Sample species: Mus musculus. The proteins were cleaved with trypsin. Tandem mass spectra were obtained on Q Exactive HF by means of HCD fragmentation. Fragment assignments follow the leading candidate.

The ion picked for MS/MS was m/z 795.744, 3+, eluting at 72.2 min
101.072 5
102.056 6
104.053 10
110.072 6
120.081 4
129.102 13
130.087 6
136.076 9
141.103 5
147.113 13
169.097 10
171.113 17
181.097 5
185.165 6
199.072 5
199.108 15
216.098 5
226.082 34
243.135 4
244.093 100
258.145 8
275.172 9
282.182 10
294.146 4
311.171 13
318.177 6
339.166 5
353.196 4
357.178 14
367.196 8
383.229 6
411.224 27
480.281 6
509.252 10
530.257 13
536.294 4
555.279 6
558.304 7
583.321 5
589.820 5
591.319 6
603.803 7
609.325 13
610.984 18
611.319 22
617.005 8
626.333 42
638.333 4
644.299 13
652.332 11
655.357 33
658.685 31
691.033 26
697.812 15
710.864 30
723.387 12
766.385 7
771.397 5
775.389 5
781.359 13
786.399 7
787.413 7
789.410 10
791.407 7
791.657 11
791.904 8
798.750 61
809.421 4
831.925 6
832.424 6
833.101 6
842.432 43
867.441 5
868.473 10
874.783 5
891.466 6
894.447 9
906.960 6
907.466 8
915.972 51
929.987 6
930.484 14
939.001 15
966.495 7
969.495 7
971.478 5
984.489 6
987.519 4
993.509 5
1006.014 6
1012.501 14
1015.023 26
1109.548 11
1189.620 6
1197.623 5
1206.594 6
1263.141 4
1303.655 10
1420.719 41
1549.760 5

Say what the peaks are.
immonium Q	101.072
a1	102.056
immonium H	110.072
y1-H2O	129.102
y1-NH3	130.087
y1	147.113
a2	216.098
b2-H2O	226.082
b2	244.093
internal PAL	282.182
y3	318.177
b3-H2O	339.166
b3	357.178
internal PTPA	367.196
internal TPAL	383.229
internal PALE	411.224
internal PTPAL	480.281
y5	530.257
b5	555.279
internal PTPALE	609.325
y6	644.299
b6	652.332
y13^2	710.864
y14-H2O^2	766.385
y14^2	775.389
y7	781.359
y15^2	831.925
y15^2+i	832.424
y16^2	867.441
y8	894.447
y17-H2O^2	906.960
y17-NH3^2	907.466
y17^2	915.972
y18^2	966.495
y9	993.509
y19-H2O^2	1006.014
y19^2	1015.023
y13	1420.719
y14	1549.760

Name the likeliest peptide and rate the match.
#1 ENIPTPALEPQTTVIHNPDGNK, probability 0.99

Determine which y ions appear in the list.
y1, y3, y5, y6, y7, y8, y9, y13, y14, y15, y16, y17, y18 and y19.

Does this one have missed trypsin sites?
Missed sites: 0.